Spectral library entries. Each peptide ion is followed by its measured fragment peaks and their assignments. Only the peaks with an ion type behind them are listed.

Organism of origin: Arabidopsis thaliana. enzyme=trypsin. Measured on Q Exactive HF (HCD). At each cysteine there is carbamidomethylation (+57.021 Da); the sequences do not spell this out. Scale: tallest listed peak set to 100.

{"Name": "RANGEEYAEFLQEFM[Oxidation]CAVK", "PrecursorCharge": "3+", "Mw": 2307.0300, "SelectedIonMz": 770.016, "mz": [102.055, 120.081, 129.102, 130.086, 136.076, 143.118, 147.113, 171.113, 201.087, 233.165, 242.150, 246.181, 258.109, 261.159, 446.202, 461.243, 477.251, 505.723, 510.721, 528.256, 584.259, 624.277, 657.297, 707.358, 820.357, 891.391, 900.392, 964.456, 992.441, 1011.429, 1020.438, 1028.455, 1141.540, 1167.508], "rel": [11, 100, 14, 16, 28, 11, 32, 10, 9, 10, 12, 10, 6, 11, 12, 14, 13, 9, 13, 7, 6, 10, 23, 9, 26, 22, 29, 11, 7, 18, 85, 34, 13, 43], "annotation": ["E immonium", "F immonium", "y1-H2O", "y1-NH3", "Y immonium", "internal-AV-CO", "y1", "internal-AV", "internal-AE", "internal-FL-CO", "internal-LQ", "y2", "internal-QE", "internal-FL", "b8(2+)", "internal-AEFL", "y4", "y8-H2O(2+)", "b9(2+)", "b5", "b10(2+)", "y5", "b6", "y6-CH4SO", "b7", "b8", "y7", "y8-CH4SO", "a9", "y8-NH3", "b9", "y8", "y9", "b10"]}
ID confidence: near certain, 99%

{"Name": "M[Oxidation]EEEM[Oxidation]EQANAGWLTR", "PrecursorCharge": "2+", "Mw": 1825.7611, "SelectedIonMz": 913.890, "mz": [175.119, 259.075, 276.167, 277.085, 389.251, 406.130, 535.169, 575.331, 632.352, 703.390, 817.433, 888.473, 1016.525, 1145.567], "rel": [62, 21, 71, 79, 71, 34, 27, 26, 68, 31, 100, 71, 27, 37], "annotation": ["y1", "b2-H2O", "y2", "b2", "y3", "b3", "b4", "y4", "y5", "y6", "y7", "y8", "y9", "y10"]}
ID confidence: near certain, 99%